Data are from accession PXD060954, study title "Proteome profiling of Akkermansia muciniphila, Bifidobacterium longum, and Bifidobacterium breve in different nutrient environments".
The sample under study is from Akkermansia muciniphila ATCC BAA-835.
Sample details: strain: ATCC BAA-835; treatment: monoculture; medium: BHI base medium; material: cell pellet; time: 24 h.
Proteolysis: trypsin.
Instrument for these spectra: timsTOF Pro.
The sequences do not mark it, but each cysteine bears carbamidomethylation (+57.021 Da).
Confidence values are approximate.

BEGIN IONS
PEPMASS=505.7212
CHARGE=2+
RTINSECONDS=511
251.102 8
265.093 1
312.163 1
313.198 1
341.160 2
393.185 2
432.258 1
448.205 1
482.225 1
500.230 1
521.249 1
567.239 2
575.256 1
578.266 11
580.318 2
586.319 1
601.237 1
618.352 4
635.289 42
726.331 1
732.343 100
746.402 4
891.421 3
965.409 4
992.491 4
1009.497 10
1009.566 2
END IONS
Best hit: DYPGGQMSR
Est. probability: 0.99
Modifications: none | Monoisotopic mass: 1009.4287 Da | Precursor mass error: -0.9 ppm | Cleavages seen: 6 of 8 | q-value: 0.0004 | From protein: Beta-glucanase (Amuc_0698, B2UQ00) | Species: Akkermansia muciniphila | Observed mass: 1009.428 Da | Residues the ladder does not order: M7-R9
Explained peaks: 251.10 a(2), 393.19 y(3), 448.21 y(8)^2, 521.25 y(4), 578.27 y(5), 635.29 y(6), 732.34 y(7)